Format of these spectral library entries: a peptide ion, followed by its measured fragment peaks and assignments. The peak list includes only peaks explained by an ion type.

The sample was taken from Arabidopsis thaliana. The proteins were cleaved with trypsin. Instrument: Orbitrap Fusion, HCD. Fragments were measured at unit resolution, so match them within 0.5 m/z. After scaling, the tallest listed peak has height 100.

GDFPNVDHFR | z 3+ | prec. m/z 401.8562
266.16/9% [b5^2+]
322.23/26% [y2]
337.17/10% [y5^2+]
394.14/8% [y6^2+]
442.53/49% [y7^2+]
459.27/100% [y3]
557.32/8% [y4-17]
574.30/66% [y4]
656.36/7% [y5-17]
673.37/58% [y5]
674.46/29% [y5 13C]
770.40/25% [y6-17]
787.33/96% [y6]
788.32/48% [y6 13C]
884.47/12% [y7]
Certainty: confident, 99%

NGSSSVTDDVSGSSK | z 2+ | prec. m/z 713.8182
234.14/6% [y2]
241.10/17% [b3-18]
259.13/13% [b3]
328.16/11% [b4-18]
378.30/9% [y4]
415.13/5% [b5-18]
465.22/26% [y5]
515.34/5% [b6-17]
564.31/13% [y6]
615.40/5% [b7-18]
616.21/7% [b7-17]
679.32/15% [y7]
680.33/9% [y7 13C]
794.37/22% [y8]
795.49/9% [y8 13C]
895.40/100% [y9]
896.41/35% [y9 13C]
994.51/28% [y10]
995.44/17% [y10 13C]
1081.49/30% [y11]
1082.57/21% [y11 13C]
1168.51/42% [y12]
1169.48/17% [y12 13C]
1255.56/6% [y13]
Certainty: confident, 99%

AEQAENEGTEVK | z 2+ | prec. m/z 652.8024
201.09/52% [b2]
246.19/14% [y2]
311.22/13% [b3-18]
329.14/35% [b3]
533.28/46% [y5]
643.29/26% [b6]
644.14/55% [precursor-18^2+]
662.47/18% [y6]
776.46/52% [y7]
777.41/15% [y7 13C]
905.44/67% [y8]
906.35/23% [y8 13C]
976.50/100% [y9]
977.51/44% [y9 13C]
1087.50/37% [y10-17]
1088.49/14% [y10-17 13C]
1104.56/27% [y10]
1105.43/14% [y10 13C]
Certainty: confident, 99%

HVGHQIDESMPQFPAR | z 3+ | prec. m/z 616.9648
280.14/25% [b5^2+]
336.68/10% [b6^2+]
343.34/8% [y3]
358.30/52% [y6^2+]
394.43/31% [b7^2+]
431.37/21% [b4]
459.02/26% [b8^2+]
490.24/11% [y4]
493.32/43% [b9-18^2+]
502.12/36% [b9^2+]
672.36/11% [b6]
698.43/11% [y6-17]
715.42/100% [y6]
716.35/38% [y6 13C]
846.43/7% [y7]
1003.54/11% [b9]
1004.45/9% [b9 13C]
1134.58/6% [b10]
1159.46/6% [y10-18]
1177.56/9% [y10]
Certainty: confident, 99%

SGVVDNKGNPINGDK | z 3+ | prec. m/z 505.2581
226.12/22% [b3-18]
319.22/11% [y3]
322.37/11% [y6^2+]
433.12/32% [y4]
433.99/10% [y4 13C]
440.09/10% [b5-18]
471.62/13% [y9^2+]
499.24/10% [precursor-18^3+]
528.80/28% [y10^2+]
546.19/14% [y5]
586.59/88% [y11^2+]
617.80/22% [b13-18^2+]
635.90/87% [y12^2+]
643.37/100% [y6]
644.55/26% [y6 13C]
685.30/19% [y13^2+]
713.89/11% [y14^2+]
757.51/12% [y7 or b8]
814.39/62% [y8]
815.32/25% [y8 13C]
942.52/11% [y9]
Certainty: confident, 99%